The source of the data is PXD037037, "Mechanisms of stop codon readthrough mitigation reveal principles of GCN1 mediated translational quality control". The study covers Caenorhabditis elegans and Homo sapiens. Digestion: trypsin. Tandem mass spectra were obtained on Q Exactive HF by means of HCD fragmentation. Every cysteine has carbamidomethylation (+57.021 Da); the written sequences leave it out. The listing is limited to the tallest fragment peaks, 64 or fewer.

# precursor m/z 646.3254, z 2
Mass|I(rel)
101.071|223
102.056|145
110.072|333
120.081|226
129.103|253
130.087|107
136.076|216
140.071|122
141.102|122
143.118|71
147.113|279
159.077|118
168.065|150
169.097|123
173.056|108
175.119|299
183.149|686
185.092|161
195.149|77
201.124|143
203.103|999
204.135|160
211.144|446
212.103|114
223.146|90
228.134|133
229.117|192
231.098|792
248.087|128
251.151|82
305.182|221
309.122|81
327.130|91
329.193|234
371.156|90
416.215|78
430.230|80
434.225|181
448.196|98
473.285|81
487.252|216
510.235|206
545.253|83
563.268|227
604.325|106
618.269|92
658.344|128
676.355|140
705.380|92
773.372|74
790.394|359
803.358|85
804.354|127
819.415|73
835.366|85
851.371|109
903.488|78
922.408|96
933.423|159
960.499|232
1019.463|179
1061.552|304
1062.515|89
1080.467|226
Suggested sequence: TETGINLEETGK
Est. probability: 0.99
Elemental formula: C53H90N14O23
Monoisotopic mass: 1290.6303 Da
Precursor error: +4.6 ppm
Matched intensity: 41%
Bonds covered: 9 of 11
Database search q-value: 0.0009
Precursor neutral mass: 1290.636 Da
Residues whose order the peaks leave open: T1-E2, G4-I5
What each peak is:
  203.10 a2
  231.10 b2
  790.39 y7
  1061.55 y10
  147.11 y1
  129.10 y1-H2O
  960.50 y9
  563.27 y5
  305.18 y3
  434.23 y4
  204.14 y2
  102.06 immonium E
  676.36 y6
  658.34 y6-H2O
  130.09 y1-NH3
  371.16 b4-H2O
  545.25 y5-H2O
  416.22 y4-H2O
  773.37 y7-NH3